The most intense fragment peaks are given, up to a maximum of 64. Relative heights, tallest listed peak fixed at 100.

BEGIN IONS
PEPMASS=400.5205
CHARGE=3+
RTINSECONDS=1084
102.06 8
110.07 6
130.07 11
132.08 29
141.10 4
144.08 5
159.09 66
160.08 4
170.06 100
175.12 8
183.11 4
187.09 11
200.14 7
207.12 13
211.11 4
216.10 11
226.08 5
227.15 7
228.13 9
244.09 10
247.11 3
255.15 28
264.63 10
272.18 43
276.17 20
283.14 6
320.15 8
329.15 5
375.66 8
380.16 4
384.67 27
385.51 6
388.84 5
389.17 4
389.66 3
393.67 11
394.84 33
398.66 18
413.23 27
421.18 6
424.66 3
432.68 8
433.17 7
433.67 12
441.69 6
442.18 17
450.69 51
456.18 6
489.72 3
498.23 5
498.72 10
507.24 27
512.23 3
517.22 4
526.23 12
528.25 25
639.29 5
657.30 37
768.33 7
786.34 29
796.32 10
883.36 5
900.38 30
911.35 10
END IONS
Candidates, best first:
  WINEEDHTR	0.99
Mods: none; Molecular formula: C51H74N16O18; Precursor mass error: +2.5 ppm; Share of listed intensity explained: 63%; Bond coverage: 8 of 8; Source protein: Creatine kinase S-type, mitochondrial (CKMT2, P17540)
Peak assignments: 102.06 [imm. E], 110.07 [imm. H], 159.09 [imm. W], 175.12 [y1], 207.12 [y3^2], 216.10 [internal-NE-28], 226.08 [internal-NE-18], 228.13 [internal-IN], 244.09 [internal-NE], 264.63 [y4^2], 272.18 [a2], 276.17 [y2], 320.15 [y5-18^2], 329.15 [y5^2], 384.67 [y6-18^2], 393.67 [y6^2], 394.84 [precursor-17^3], 413.23 [y3], 441.69 [y7-18^2], 442.18 [y7-17^2], 450.69 [y7^2], 498.23 [y8-18^2], 498.72 [y8-17^2], 507.24 [y8^2], 526.23 [b4-17], 528.25 [y4], 639.29 [y5-18], 657.30 [y5], 768.33 [y6-18], 786.34 [y6], 883.36 [y7-17], 900.38 [y7]

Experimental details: The sample was sourced from Homo sapiens. Conditions of this sample: clinical group: histologically normal; time: adult; material: heart; extract: basic reversed-phase peptide fractionation; method: basic reversed-phase fractionation, LTQ Orbitrap Velos; fraction: 11. Fragmentation by HCD.